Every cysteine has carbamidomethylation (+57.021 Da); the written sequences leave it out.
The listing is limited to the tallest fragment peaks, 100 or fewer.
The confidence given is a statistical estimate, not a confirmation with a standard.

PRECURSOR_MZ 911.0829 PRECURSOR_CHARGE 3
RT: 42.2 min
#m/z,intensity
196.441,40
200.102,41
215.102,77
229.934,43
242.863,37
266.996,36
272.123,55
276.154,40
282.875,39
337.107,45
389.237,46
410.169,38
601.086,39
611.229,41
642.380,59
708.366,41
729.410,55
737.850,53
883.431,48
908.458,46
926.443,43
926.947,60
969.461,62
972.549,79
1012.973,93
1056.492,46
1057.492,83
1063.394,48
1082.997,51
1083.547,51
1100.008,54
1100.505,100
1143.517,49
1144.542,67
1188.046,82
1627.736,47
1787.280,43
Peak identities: 276.15 (y2) | 389.24 (y3) | 642.38 (y6) | 729.41 (y7) | 972.55 (y9) | 708.37 (y12++) | 969.46 (y18++) | 1012.97 (y19++) | 1056.49 (y20++) | 1100.01 (y21++) | 1143.52 (y22++) | 215.10 (b2) | 272.12 (b3) | 1100.51 (y21++ 13C)
Possible sequences:
1. VDGSSSSSSSSSSSSWEQSRSPGVLEK (99%)
PTMs: none
Precursor error: +1.9 ppm
Share of listed intensity explained: 43%
Backbone bonds with an ion: 13 of 26
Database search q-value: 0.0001
Precursor neutral mass: 2730.227 Da
Residues the ladder does not order: V1-D2, W16-Q18, S19-R20, P22-V24, E26-K27

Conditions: Source organism: Sparus aurata. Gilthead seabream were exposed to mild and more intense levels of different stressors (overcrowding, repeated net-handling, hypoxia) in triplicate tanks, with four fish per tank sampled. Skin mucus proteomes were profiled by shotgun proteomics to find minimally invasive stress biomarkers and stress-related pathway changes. Recorded for this sample: material: skin mucus; treatment: hypoxia. For digestion, trypsin was used. Run on Q Exactive.